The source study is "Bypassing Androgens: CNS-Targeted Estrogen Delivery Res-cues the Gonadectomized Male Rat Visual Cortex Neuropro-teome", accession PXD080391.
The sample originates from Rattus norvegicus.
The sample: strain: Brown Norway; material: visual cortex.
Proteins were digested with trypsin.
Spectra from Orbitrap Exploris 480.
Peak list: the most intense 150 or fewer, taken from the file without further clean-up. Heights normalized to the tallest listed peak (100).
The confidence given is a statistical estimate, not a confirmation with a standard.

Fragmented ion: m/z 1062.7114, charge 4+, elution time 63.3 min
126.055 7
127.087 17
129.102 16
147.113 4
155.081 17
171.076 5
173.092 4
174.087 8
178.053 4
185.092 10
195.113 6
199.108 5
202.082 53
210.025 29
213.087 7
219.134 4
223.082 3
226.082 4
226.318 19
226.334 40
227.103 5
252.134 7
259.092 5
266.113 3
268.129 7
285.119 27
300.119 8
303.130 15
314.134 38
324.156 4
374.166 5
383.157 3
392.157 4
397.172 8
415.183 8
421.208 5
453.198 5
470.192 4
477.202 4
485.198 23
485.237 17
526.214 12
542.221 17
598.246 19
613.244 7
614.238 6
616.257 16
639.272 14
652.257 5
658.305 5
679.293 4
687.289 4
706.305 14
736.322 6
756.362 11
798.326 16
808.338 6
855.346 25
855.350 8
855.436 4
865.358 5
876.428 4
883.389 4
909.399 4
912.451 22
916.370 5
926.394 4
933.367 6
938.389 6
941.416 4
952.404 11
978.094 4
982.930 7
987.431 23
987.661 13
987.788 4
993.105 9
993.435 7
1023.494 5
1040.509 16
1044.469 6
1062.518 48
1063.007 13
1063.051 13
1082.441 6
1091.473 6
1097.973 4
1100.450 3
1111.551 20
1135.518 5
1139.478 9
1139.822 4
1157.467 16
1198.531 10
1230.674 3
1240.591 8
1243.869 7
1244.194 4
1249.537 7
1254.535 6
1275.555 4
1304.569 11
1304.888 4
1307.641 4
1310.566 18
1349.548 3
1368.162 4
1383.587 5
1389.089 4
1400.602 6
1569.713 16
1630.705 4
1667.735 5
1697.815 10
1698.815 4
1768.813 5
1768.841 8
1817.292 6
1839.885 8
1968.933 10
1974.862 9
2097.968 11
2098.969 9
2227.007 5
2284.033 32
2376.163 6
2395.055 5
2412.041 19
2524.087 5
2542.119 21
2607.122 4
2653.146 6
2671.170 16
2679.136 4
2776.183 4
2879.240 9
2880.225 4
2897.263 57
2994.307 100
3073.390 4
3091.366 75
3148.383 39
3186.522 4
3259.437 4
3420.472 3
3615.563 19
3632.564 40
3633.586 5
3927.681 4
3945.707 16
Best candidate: NSTPSEPDSGQGPPPEEEEGEEEAAKEEAEAQGVRDHESL
Probability correct: 0.99
Alternatives: none in contention
Mods: none
Formula: C172H263N49O77
Calculated mass: 4246.8170 Da
Mass error: -0.1 ppm
Bonds covered: 27 of 39
Measured neutral mass: 4246.816 Da
Explained peaks: GP-CO internal = 127.087, GP internal = 155.081, a2+ = 174.087, PS internal = 185.092, PP internal = 195.113, TP internal = 199.108, b2+ = 202.082, PD internal = 213.087, y2+ = 219.134, EP internal = 227.103, GPP internal = 252.134, EE internal = 259.092, b3-H2O+ = 285.119, PDS internal = 300.119, b3+ = 303.130, PSE internal = 314.134, PPE internal = 324.156, b4-NH3+ = 383.157, TPSE internal = 415.183, PPPE internal = 421.208, PPEE internal = 453.198, b5-NH3+ = 470.192, PDSGQ internal = 485.198, y4+ = 485.237, PSEPD internal = 526.214, PDSGQG internal = 542.221, b6-H2O+ = 598.246, PSEPDS internal = 613.244, b6+ = 616.257, PPPEEE internal = 679.293, y6+ = 756.362, y7+ = 855.436, y8+ = 912.451, y9-NH3+ = 1023.494, y9+ = 1040.509, b11-H2O+ = 1082.441, b11+ = 1100.450, y10+ = 1111.551, b12+ = 1157.467, y22-NH3++ = 1198.531, y11+ = 1240.591, b13+ = 1254.535, y25++ = 1400.602, y14+ = 1569.713, y15+ = 1697.815, y15+ isotope = 1698.815, y16+ = 1768.841, y17+ = 1839.885, y18+ = 1968.933, y19+ = 2097.968, y19+ isotope = 2098.969, y20+ = 2227.007, y21+ = 2284.033, y22-H2O+ = 2395.055, y23-H2O+ = 2524.087, y23+ = 2542.119, y24-H2O+ = 2653.146, y24+ = 2671.170, b26+ = 2679.136, y26-H2O+ = 2879.240, y26-H2O+ isotope = 2880.225, y26+ = 2897.263, y27+ = 2994.307, y28+ = 3091.366, y29+ = 3148.383, y30-NH3+ = 3259.437, y32+ = 3420.472, y34-NH3+ = 3615.563, y34+ = 3632.564, y34+ isotope = 3633.586, y37-H2O+ = 3927.681, y37+ = 3945.707